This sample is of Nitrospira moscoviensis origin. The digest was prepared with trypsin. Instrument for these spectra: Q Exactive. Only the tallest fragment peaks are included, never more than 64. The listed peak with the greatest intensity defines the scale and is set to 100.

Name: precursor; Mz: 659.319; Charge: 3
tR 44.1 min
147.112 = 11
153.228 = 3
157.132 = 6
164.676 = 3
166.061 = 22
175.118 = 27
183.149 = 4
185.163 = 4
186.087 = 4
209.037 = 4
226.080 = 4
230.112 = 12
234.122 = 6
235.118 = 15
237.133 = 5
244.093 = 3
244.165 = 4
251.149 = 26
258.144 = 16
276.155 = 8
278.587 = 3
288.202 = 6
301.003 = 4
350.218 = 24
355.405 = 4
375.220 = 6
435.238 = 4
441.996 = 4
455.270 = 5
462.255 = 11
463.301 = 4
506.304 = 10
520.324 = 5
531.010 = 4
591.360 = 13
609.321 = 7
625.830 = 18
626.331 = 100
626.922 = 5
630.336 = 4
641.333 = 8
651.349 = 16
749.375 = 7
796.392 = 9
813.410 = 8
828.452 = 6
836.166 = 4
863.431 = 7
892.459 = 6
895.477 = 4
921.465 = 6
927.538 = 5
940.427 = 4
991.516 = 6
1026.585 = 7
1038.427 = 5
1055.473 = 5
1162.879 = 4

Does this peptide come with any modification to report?
Yes. Reportable: oxidation on M13.

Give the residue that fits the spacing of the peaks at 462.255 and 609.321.
The peaks are 147.066 apart, matching phenylalanine (F) with residue mass 147.068.

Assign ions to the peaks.
147.112 y1+ | 251.149 b2+ | 258.144 y2-H2O+ | 276.155 y2+ | 350.218 b3+ | 375.220 y3+ | 462.255 y4+ | 463.301 b4+ | 520.324 b5+ | 591.360 b6+ | 609.321 y5+ | 749.375 y7-CH4SO+ | 921.465 b9+ | 1055.473 y9+

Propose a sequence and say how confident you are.
1. IHVIGASNEQNGM[Oxidation]FSVEK [confident, 99%]

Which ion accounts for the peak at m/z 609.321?
For m/z 609.321, the assignment is y5+: the last 5 residues (FSVEK), charge 1+.

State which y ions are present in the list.
y1, y2, y3, y4, y5 and y9.